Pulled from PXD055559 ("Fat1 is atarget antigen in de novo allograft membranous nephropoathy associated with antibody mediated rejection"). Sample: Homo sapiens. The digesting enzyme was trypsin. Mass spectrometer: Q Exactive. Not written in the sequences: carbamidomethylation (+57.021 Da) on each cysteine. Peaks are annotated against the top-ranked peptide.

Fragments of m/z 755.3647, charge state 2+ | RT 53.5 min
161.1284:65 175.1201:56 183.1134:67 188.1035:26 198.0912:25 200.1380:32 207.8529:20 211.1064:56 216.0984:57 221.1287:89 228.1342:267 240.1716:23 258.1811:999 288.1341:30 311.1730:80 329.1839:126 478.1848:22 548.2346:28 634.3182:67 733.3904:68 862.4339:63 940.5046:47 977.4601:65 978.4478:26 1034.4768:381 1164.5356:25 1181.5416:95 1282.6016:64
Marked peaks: none
Peptide candidates: not identified
Neutral mass: 1508.715 Da